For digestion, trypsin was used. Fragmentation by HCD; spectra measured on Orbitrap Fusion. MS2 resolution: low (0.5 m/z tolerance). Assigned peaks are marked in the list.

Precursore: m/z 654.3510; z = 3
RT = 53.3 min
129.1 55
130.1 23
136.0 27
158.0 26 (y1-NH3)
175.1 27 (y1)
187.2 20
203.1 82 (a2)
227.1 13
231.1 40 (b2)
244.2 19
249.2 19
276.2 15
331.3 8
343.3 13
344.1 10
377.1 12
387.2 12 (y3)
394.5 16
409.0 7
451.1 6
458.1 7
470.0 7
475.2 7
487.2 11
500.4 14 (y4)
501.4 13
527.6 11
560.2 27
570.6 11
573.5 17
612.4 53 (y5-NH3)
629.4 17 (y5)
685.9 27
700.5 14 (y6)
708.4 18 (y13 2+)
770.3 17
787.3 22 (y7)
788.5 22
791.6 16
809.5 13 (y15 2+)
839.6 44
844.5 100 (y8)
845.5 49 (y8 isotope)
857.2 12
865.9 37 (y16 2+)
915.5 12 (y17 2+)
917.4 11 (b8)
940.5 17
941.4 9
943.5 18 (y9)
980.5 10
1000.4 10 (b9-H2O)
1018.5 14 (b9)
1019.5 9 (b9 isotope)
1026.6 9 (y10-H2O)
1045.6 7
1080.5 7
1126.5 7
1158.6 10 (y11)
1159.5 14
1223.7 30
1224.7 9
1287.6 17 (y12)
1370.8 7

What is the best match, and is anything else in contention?
MVLSDKENTVGSAELLVR [confident]

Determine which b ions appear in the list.
b2, b8 and b9.

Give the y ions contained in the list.
y1, y3, y4, y5, y6, y7, y8, y9, y11, y12, y13, y15, y16 and y17.

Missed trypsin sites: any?
Missed cleavages: 1; C-terminal to K6.

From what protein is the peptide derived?
Ribonucleoside-diphosphate reductase subunit M2 (rrm2.L, Q6IP47), residues 21 to 38 (other genes whose proteins hold it: 1).